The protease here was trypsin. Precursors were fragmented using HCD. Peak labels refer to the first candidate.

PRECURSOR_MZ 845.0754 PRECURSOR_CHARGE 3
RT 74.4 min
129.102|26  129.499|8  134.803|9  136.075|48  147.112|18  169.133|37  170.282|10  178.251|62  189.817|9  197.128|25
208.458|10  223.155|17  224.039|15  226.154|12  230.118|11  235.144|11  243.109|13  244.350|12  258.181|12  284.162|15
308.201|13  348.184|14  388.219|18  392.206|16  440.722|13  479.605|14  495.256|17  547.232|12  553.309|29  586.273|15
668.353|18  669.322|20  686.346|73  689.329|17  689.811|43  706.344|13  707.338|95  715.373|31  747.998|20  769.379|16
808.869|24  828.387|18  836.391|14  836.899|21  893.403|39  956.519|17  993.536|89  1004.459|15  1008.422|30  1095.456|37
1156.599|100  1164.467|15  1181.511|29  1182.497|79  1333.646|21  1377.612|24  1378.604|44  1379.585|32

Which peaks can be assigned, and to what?
147.11 y1 +K
348.18 y3 +SN
495.26 y4 +F
707.34 y6 +PD
836.39 y7 +E
893.40 y8 +G
1181.51 y11 +SSN
1377.61 y13 +PV
689.33 y13^2
388.22 b4
686.35 b7 +PSN
392.21 b8^2 +P
440.72 b9^2 +P
993.54 b10 +I
1156.60 b11 +Y
129.10 y1-H2O
1164.47 y11-NH3
669.32 b7-NH3
668.35 b13-NH3^2
169.13 PV-CO internal
197.13 PV internal
284.16 PVS internal
136.08 Imm-Y

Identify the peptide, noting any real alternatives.
KSTAPSNPPIYPVSSNGEPDFSNK
Match confidence: confident
Could also be: none

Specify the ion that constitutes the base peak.
You are looking at b11 at m/z 1156.599, which corresponds to the first 11 residues (KSTAPSNPPIY), charge 1+.

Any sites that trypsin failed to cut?
Cleavage was missed after K1, for a total of 1.